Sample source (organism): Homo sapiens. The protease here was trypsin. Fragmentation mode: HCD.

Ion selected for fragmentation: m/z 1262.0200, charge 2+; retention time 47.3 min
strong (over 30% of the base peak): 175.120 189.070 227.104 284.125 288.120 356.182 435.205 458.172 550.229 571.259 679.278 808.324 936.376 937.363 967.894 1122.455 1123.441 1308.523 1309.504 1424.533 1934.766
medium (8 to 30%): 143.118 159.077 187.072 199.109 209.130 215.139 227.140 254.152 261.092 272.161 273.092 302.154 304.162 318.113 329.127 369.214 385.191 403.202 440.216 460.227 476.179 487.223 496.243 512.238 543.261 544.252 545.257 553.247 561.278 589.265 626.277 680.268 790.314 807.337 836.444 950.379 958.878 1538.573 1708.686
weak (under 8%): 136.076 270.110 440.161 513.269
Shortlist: {"MGLTGEPEGLNDGEWEQ[Deamidated]EDMER": "98%"}
Molecular formula: C103H155N27O43S2; Precursor mass error: +1.6 ppm; Explained intensity: 71%; Neutral mass: 2522.025 Da; Order not shown by the fragments: M1-G2, P7-E8, G9-L10, G13-E14
Assigned peaks: 159.077 [int. TG] | 175.120 [y1+] | 187.072 [int. GE] | 189.070 [b2+] | 199.109 [int. EP-CO] | 215.139 [int. LT] | 227.104 [int. EP] | 254.152 [int. GLT-H2O] | 261.092 [int. ME] | 270.110 [int. TGE-H2O] | 272.161 [int. GLT] | 284.125 [int. GEP] | 288.120 [int. TGE] | 302.154 [b3+] | 304.162 [y2+] | 385.191 [b4-H2O+] | 403.202 [b4+] | 435.205 [y3+] | 460.227 [b5+] | 550.229 [y4+] | 571.259 [b6-H2O+] | 589.265 [b6+] | 626.277 [int. PEGLND] | 679.278 [y5+] | 790.314 [y6-H2O+] | 808.324 [y6+] | 937.363 [y7+] | 958.878 [y16-H2O++] | 967.894 [y16++] | 1123.441 [y8+] | 1309.504 [y10+] | 1424.533 [y11+] | 1538.573 [y12+] | 1708.686 [y14+] | 1934.766 [y16+]